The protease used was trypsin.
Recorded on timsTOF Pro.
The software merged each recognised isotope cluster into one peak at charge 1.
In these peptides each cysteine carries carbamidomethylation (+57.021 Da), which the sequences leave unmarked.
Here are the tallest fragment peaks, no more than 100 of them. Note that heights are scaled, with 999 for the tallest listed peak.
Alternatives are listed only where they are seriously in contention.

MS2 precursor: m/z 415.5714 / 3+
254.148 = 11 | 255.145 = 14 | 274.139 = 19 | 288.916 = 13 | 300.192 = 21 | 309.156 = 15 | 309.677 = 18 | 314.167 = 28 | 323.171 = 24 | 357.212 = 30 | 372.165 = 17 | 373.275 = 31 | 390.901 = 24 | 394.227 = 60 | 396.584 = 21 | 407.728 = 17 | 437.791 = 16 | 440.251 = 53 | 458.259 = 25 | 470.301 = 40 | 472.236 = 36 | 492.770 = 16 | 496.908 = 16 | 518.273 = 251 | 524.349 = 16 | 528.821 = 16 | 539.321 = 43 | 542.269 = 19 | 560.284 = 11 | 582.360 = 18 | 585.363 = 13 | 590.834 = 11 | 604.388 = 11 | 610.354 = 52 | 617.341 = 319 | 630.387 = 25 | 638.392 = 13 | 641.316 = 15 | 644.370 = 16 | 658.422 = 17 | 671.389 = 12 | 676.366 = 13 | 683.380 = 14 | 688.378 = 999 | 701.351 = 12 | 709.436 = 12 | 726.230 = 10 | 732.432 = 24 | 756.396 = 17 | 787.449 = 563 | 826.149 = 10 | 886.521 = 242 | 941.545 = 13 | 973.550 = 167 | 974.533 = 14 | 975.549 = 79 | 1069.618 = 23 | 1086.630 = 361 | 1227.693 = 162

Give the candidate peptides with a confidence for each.
GTLSVVAVYHAK
Confidence: 99%
Also possible: none in contention

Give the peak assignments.
254.148: b3-H2O
300.192: LSV internal
357.212: SVVA internal
372.165: YHA internal
394.227: y7²⁺
440.251: b5-H2O
458.259: b5
518.273: y4
539.321: b6-H2O
610.354: b7-H2O
617.341: y5
688.378: y6
787.449: y7
886.521: y8
973.550: y9
1086.630: y10

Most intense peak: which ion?
The annotation at m/z 688.378 is y6, which stands for the last 6 residues (AVYHAK), charge 1+.